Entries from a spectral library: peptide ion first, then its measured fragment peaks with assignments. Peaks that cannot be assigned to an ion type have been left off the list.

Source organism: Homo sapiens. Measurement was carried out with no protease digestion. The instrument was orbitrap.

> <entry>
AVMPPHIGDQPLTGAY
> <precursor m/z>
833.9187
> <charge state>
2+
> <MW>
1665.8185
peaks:
129.066 6 internal-GA / 136.076 69 imm Y
143.118 49 a2 / 159.077 16 internal-TG
171.113 63 b2 / 182.082 98 y1
183.150 6 internal-PL-CO / 187.143 5 internal-LT-CO
197.129 3 internal-LT-H2O / 211.144 5 internal-PL
215.140 3 internal-LT / 230.114 51 internal-TGA
253.121 20 y2 / 294.181 7 internal-PLT-H2O
302.154 3 b3 / 310.140 4 y3
312.191 4 internal-PLT / 411.187 13 y4
445.255 4 internal-PPHI / 617.305 13 internal-PPHIGD
621.326 15 y6 / 633.323 4 b6
918.460 7 b9 / 1046.509 100 b10
1171.571 17 y11 / 1256.646 17 b12
1365.680 20 y13
P(correct): 0.99

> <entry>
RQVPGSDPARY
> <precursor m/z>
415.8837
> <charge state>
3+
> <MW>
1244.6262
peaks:
88.040 6 imm D / 112.087 5 imm R-NH3
127.087 1 internal-PG-CO / 136.076 31 imm Y
155.082 8 internal-PG / 182.082 6 y1
203.066 2 internal-SD / 224.103 2 internal-PGS-H2O
242.114 3 internal-PGS / 257.173 1 a2
268.141 3 b2-NH3 / 285.167 21 b2
320.171 1 y2-H2O / 325.199 4 internal-PAR
338.180 3 y2 / 356.240 38 a3
357.142 15 internal-PGSD / 384.236 54 b3
409.220 16 y3 / 431.707 1 y8++
489.247 2 y4-NH3 / 506.273 100 y4
538.310 16 b5 / 597.345 3 a6
607.333 3 b6-H2O / 621.298 5 y5
625.338 3 b6 / 708.330 4 y6
740.372 10 b7 / 747.344 2 y7-H2O
765.352 9 y7 / 862.410 2 y8
1245.634 17 precursor
P(correct): 0.99

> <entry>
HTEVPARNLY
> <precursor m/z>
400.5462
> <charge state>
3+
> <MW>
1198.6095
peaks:
84.045 9 imm E-H2O / 86.097 99 imm L/I
102.055 5 imm E / 110.072 62 imm H
112.088 6 imm R-NH3 / 136.076 100 imm Y
182.082 35 y1 / 211.118 4 a2
221.103 3 b2-H2O / 231.098 1 internal-TE
239.115 35 b2 / 350.146 4 b3-H2O
368.157 21 b3 / 387.208 3 b7-H2O++
396.212 3 b7++ / 439.238 14 internal-PARN
449.213 5 b4-H2O / 467.227 14 b4
509.769 2 b9++ / 552.325 2 internal-PARNL
565.310 6 y4 / 636.348 23 y5
716.375 3 y6-NH3 / 733.400 42 y6
887.453 13 b8-H2O / 905.458 8 b8
1199.622 19 precursor
P(correct): 0.99

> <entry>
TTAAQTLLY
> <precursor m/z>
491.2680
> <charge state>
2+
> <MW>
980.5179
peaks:
74.061 4 a1 / 84.045 2 imm Q-NH3
86.097 100 imm L/I / 101.071 3 imm Q
136.076 42 imm Y / 175.108 4 a2
182.082 55 y1 / 185.093 3 b2-H2O
187.144 2 internal-TL-CO / 200.104 2 internal-AQ
203.103 3 b2 / 212.103 2 internal-QT-H2O
215.139 3 internal-TL / 230.114 1 internal-QT
256.131 3 b3-H2O / 271.141 1 internal-AAQ
274.141 2 b3 / 283.141 2 internal-AQT-H2O
295.166 10 y2 / 301.153 1 internal-AQT
327.167 2 b4-H2O / 345.179 3 b4
372.188 2 internal-TAAQ / 455.225 2 b5-H2O
473.238 2 b5 / 556.273 9 b6-H2O
574.284 6 b6 / 669.357 3 b7-H2O
687.368 1 b7
P(correct): 0.99

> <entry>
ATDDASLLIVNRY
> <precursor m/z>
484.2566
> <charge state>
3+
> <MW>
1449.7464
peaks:
112.087 2 imm R-NH3 / 136.076 57 imm Y
145.097 10 a2 / 173.092 8 b2
182.081 9 y1 / 387.186 4 internal-DASL
403.146 8 b4 / 452.226 38 y3
543.203 7 b6-H2O / 551.295 100 y4
561.211 3 b6 / 656.289 10 b7-H2O
664.378 81 y5 / 674.302 4 b7
777.464 25 y6 / 890.547 2 y7
977.587 3 y8 / 1261.642 29 y11-NH3
P(correct): 0.99